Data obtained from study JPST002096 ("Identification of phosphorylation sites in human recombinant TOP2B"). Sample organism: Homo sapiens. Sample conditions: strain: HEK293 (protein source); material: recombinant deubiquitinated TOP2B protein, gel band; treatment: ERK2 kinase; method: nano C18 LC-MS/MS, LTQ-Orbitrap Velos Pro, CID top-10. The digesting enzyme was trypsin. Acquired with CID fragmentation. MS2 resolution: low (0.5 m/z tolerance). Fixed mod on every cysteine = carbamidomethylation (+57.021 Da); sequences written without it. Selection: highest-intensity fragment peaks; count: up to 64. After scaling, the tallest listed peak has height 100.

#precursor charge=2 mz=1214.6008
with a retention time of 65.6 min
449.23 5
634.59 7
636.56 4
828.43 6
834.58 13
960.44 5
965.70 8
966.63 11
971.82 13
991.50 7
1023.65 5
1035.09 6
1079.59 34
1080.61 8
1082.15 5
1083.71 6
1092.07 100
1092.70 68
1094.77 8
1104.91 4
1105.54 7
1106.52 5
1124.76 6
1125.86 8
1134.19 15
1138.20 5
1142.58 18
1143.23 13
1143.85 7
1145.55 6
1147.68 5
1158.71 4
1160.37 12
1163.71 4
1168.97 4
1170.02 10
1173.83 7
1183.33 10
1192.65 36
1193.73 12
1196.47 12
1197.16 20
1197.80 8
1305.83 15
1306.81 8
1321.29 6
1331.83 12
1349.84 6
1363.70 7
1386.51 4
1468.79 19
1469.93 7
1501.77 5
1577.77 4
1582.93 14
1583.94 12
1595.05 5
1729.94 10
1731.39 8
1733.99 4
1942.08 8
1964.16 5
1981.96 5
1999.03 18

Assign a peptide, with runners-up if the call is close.
SGTPSGPDFNYILNMSLWSLTK (prob. 99%)

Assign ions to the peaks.
634.59,y5
828.43,b9-H2O
834.58,y7
960.44,b10
965.70,y8
971.82,y16^2+
1079.59,y9
1080.61,y9 M+1
1092.07,y19^2+
1105.54,b11-H2O
1142.58,y20^2+
1192.65,y10
1193.73,y10 M+1
1305.83,y11
1306.81,y11 M+1
1349.84,b13
1468.79,y12
1469.93,y12 M+1
1577.77,b15-NH3
1582.93,y13
1583.94,y13 M+1
1729.94,y14
1942.08,y16
1981.96,y17-NH3
1999.03,y17

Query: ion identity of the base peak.
Peak at m/z 1092.07, assigned y19^2+: the last 19 residues (PSGPDFNYILNMSLWSLTK), charge 2+.

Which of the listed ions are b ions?
b10 and b13.

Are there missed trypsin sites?
No missed sites.

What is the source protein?
DNA topoisomerase 2-beta (TOP2B, Q02880), residues 1135 to 1156.